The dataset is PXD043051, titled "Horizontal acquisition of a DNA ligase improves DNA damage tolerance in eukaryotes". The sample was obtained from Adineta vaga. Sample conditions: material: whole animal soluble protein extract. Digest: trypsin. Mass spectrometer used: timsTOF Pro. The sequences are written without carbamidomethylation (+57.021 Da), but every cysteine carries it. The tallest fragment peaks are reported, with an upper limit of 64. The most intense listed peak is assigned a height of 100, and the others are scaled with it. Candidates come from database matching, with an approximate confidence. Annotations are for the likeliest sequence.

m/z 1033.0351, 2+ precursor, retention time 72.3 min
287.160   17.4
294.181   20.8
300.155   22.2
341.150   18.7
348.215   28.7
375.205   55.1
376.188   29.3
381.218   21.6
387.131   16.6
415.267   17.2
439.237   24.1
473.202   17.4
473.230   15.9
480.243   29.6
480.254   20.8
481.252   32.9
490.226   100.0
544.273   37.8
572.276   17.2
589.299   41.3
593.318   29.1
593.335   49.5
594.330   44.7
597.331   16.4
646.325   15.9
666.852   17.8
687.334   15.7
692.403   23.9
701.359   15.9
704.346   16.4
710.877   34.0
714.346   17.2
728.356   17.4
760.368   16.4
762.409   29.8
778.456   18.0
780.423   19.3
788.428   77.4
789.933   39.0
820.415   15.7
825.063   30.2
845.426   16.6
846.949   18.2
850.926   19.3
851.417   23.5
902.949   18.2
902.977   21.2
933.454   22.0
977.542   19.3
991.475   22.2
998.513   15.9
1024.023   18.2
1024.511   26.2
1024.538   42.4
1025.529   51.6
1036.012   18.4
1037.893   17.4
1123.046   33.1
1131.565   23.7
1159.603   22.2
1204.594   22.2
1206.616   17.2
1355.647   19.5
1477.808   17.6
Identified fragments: {"y2 +FK": 294.181, "y4 +DA": 480.243, "y5 +L": 593.335, "y6 +V": 692.403, "y10": 1206.616, "y15 2+": 788.428, "b3 +NFL": 375.205, "b4 +D": 490.226, "b5 +V": 589.299, "b6 +G": 646.325, "b8 +GG": 760.368, "b13 2+": 687.334, "b16 2+ +VLD": 850.926, "y13-H2O 2+": 701.359, "b4-NH3": 473.202, "b5-NH3": 572.276, "b13-H2O": 1355.647, "b14-NH3 2+": 728.356, "precursor-H2O 2+": 1024.023, "precursor-NH3 2+": 1024.511, "internal LDA": 300.155, "internal FLD": 376.188}
Candidate peptides:
1. NFLDVGGGVKEEQVLDAFK - very high
Mass error: +1.4 ppm
Cleavages seen: 11 of 18
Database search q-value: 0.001
Observed mass: 2064.056 Da